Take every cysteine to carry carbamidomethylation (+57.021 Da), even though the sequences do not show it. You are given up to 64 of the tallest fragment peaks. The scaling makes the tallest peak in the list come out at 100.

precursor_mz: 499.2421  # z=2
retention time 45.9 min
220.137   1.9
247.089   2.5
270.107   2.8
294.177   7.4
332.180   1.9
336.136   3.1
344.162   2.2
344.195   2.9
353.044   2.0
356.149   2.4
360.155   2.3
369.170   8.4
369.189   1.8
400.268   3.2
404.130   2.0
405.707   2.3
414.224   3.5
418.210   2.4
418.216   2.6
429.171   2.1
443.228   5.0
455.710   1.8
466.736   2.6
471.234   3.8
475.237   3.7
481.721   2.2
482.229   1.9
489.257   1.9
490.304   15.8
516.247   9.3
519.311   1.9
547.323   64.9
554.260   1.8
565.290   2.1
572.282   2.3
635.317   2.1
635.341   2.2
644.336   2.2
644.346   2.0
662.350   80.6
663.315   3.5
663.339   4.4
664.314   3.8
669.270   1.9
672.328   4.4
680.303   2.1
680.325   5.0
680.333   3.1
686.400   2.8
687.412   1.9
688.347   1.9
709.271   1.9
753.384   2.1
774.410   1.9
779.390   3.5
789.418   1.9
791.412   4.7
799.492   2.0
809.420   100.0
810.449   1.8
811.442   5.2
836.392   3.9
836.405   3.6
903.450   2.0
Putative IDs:
#1 GMFDGPVFK (confidence 99%)
Molecular formula: C47H68N10O12S | Precursor mass error: -4.2 ppm | Intensity explained: 65% | Cleavages seen: 5 of 8 | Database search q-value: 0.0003
Peak assignments: 270.11 (DGP internal), 294.18 (y2), 336.14 (b3), 344.20 (PVF internal), 490.30 (y4), 547.32 (y5), 644.34 (y6-18), 662.35 (y6), 791.41 (y7-18), 809.42 (y7)

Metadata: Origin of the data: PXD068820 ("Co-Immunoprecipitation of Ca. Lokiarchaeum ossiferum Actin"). Sample species: Candidatus Lokiarchaeum ossiferum. Sample details: material: formaldehyde-crosslinked cell lysate; treatment: IgG beads (control); extract: immunoprecipitation, on-bead digest. The peptides result from digestion with trypsin. Data acquired on timsTOF HT.